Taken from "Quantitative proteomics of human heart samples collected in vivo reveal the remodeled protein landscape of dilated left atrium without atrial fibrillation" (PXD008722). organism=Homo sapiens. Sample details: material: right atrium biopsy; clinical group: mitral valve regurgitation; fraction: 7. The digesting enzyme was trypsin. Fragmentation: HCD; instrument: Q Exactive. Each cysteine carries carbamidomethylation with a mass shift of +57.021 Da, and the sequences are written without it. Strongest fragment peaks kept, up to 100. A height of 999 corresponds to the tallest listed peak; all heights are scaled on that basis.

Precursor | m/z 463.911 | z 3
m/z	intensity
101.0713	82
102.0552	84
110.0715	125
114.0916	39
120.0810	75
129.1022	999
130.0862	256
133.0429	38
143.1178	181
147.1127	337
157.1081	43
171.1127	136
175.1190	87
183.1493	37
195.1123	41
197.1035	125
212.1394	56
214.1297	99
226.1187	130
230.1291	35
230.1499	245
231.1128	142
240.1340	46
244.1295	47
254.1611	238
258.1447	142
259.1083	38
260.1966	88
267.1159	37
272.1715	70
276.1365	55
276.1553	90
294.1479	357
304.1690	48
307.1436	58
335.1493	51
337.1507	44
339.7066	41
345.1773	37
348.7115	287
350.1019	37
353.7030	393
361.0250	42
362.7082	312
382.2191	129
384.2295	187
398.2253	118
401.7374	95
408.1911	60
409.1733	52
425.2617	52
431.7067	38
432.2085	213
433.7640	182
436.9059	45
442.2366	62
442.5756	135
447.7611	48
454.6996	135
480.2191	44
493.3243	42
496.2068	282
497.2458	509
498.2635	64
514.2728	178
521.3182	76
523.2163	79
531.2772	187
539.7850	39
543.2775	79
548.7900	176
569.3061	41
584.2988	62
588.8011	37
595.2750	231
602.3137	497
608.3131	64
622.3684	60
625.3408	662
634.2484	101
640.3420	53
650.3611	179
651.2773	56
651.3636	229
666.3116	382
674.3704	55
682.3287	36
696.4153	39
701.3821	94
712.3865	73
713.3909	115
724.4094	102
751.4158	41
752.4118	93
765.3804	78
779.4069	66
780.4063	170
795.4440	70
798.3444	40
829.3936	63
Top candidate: RPQDKVAVSDM[+15.9949]K - 99%
Calculated mass: 1388.7082 Da
Bonds covered: 10 of 11
Neutral mass: 1388.711 Da
Interpreted peaks: 129.1022 = y1-H2O, 625.3408 = b5, 497.2458 = b4, 602.3137 = y6-CH4SO, 353.7030 = b6-H2O++, 666.3116 = y6, 294.1479 = y2, 147.1127 = y1, 362.7082 = b6++, 496.2068 = y4, 130.0862 = y1-NH3, 230.1499 = y2-CH4SO, 254.1611 = b2, 595.2750 = y5, 432.2085 = y4-CH4SO, 531.2772 = y5-CH4SO, 548.7900 = b10++, 258.1447 = internal-AVS, 442.5756 = parent-CH4SO+++, 382.2191 = b3, 398.2253 = b7++, 724.4094 = b6, 701.3821 = y7-CH4SO, 101.0713 = immonium Q, 765.3804 = y7, 795.4440 = b7, 608.3131 = b5-NH3, 276.1365 = y2-H2O, 409.1733 = y3, 304.1690 = b5-H2O++, 447.7611 = b8++, 240.1340 = internal-AVS-H2O, 480.2191 = b4-NH3, 539.7850 = b10-H2O++, 696.4153 = a6, 350.1019 = internal-SDM[+15.9949], 345.1773 = y3-CH4SO